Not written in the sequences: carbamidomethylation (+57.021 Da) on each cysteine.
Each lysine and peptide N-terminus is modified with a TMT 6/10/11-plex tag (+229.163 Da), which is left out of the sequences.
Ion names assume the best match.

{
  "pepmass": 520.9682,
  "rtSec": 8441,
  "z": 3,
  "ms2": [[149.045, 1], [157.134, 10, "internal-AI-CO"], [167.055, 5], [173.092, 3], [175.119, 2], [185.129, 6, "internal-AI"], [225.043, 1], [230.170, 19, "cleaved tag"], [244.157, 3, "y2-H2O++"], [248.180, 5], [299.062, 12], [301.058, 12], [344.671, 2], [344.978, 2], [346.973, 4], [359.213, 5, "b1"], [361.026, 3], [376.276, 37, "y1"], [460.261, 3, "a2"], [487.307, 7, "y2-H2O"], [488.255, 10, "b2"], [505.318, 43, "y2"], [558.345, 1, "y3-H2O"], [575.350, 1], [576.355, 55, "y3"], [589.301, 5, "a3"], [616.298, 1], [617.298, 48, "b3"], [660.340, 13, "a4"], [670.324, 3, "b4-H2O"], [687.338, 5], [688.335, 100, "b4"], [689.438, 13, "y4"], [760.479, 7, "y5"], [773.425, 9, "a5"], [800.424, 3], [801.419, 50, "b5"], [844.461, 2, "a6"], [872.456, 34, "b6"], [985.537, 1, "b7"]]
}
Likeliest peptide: EEEAIALAEK
How sure: confident
Formula: C63[13C]8H119N13[15N]2O23
Theoretical neutral mass: 1559.8812 Da
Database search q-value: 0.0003
Protein match: Ras-related protein Rab-27A (RAB27A, P51159)
Protein positions: 145-154
Protein's organism: Homo sapiens
Measured neutral mass: 1559.883 Da
Order not shown by the fragments: none

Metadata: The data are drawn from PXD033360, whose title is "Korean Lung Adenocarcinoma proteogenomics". Organism: Homo sapiens. Experimental condition: material: lung tissue; clinical group: never-smoker lung adenocarcinoma without EGFR or ALK alteration; extract: tryptic peptides, high-pH reversed-phase fraction, global proteome; fraction: 12. Peptides were generated by digestion with trypsin. Mass spectrometer: Q Exactive. Fragmentation method: HCD.